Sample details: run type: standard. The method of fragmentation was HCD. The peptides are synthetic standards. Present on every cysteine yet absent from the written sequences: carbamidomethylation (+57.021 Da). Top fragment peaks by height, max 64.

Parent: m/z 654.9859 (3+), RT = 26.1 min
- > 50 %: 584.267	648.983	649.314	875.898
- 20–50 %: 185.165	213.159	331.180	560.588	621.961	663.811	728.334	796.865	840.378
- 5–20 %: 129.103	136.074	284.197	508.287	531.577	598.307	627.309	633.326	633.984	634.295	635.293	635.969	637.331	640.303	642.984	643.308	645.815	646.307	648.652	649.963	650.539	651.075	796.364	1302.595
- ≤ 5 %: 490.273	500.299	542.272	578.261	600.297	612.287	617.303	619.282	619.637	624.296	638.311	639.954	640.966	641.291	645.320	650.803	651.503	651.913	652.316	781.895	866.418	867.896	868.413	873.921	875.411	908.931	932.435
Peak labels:
  331.180 y5^2+
  663.811 y12^2+
  728.334 y13^2+ +E
  796.865 y14^2+ +H
  840.378 y15^2+ +S
  560.588 y15^3+
  875.898 y16^2+ +A
  584.267 y16^3+
  932.435 y17^2+ +I
  621.961 y17^3+
  213.159 b2 +VI
  284.197 b3 +A
  508.287 b5 +SH
  637.331 b6 +E
  1302.595 b13
  490.273 b5-H2O
  185.165 a2
  648.983 precursor-H2O^3+
  649.314 precursor-NH3^3+
  136.074 immonium Y
Candidates, best first:
  VIASHEGGSVYSDWSRGR | 99%
Modified residues: none; Elemental formula: C84H127N27O28; Monoisotopic mass: 1961.9344 Da; Precursor error: +0.8 ppm; Backbone bonds with an ion: 7 of 17